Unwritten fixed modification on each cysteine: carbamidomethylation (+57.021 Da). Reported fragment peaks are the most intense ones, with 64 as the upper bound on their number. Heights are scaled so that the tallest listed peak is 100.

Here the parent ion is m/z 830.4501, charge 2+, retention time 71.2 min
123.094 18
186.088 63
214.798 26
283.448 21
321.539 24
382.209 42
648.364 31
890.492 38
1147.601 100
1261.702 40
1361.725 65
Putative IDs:
1. NAITIGEALETSALTR	highly likely, 90%
PTMs: none
Molecular formula: C70H122N20O26
Calculated monoisotopic mass: 1658.8839 Da
Precursor error: +1.0 ppm
Share of listed intensity explained: 72%
Cleavages seen: 5 of 15
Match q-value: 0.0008
Organism: Pisum sativum
Precursor neutral mass: 1658.886 Da
Order not shown by the fragments: N1-A2, T4-I5, G6-A8, L9-E10, T11-R16
Peak identities: 648.364 = y6; 890.492 = y8; 1147.601 = y11; 1361.725 = y13; 186.088 = b2; 382.209 = b4-H2O

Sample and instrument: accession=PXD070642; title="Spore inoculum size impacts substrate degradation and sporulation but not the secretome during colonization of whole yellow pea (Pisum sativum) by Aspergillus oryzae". The study covers Lathyrus oleraceus and Aspergillus oryzae RIB40. Experimental condition: material: aqueous extract of colonized pea; time: 7 days; medium: whole yellow pea (solid-state fermentation). Protease for the digest: trypsin. MS used: Orbitrap Exploris 480.